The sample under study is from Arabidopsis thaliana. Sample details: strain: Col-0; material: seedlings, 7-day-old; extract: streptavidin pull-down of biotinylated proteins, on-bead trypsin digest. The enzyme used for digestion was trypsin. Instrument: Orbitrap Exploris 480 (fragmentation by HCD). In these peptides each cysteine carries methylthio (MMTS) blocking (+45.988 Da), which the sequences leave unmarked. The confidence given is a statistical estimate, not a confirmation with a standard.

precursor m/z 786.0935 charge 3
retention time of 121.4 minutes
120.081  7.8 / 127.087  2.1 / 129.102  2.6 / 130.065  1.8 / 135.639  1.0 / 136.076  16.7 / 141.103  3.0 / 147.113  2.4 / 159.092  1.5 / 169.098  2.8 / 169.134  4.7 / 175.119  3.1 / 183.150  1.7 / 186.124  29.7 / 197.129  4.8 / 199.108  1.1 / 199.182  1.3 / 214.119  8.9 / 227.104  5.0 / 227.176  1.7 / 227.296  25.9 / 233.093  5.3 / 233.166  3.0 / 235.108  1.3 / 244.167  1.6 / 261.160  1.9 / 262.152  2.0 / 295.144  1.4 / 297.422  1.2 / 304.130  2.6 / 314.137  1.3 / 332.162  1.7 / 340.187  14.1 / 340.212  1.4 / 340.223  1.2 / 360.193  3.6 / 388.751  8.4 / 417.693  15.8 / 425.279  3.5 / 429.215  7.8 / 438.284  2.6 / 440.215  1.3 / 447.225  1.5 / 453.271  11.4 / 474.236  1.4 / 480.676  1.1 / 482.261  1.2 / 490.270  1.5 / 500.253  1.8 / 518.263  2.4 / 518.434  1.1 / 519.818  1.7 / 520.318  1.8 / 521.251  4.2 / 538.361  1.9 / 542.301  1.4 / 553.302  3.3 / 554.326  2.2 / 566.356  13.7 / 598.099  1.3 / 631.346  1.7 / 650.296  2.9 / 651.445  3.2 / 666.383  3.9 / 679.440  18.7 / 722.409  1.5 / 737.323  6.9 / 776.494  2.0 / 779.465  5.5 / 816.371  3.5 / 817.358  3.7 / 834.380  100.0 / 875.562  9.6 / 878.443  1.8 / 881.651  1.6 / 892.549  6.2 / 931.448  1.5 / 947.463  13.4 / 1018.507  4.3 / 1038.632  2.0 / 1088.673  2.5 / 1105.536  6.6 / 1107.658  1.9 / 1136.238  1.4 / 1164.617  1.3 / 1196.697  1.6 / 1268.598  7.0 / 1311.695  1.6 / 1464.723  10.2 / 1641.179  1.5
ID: NVPELIILPVYSALPSEMQSR
Match probability: 99%
Other contenders: none in contention
Theoretical neutral mass: 2355.2508 Da
Share of listed intensity explained: 70%
Stretches of unproven order: N1-V2, P3-E4, P9-V10, M18-Q19
Fragment annotation: y1 (175.119); y2 (262.152); y4 (521.251); y5 (650.296); y6 (737.323); y7 (834.380); y7^2 (417.693); y8 (947.463); y8^2 (474.236); y9 (1018.507); y10 (1105.536); y11 (1268.598); y13 (1464.723); b2 (214.119); b4 (440.215); b5 (553.302); b6 (666.383); b7 (779.465); b8 (892.549); b10 (1088.673); y7-H2O (816.371); y7-NH3 (817.358); a2 (186.124); VP-CO internal (169.134); VP internal (197.129); PE-CO internal (199.108); LI-CO internal (199.182); PE internal (227.104); LI internal (227.176); PSE internal (314.137); PEL internal (340.187); PVY internal (360.193); PVYS internal (447.225); PELI internal (453.271); PVYSA internal (518.263); PELII internal (566.356); PVYSAL internal (631.346); PELIIL internal (679.440); Imm-Y (136.076)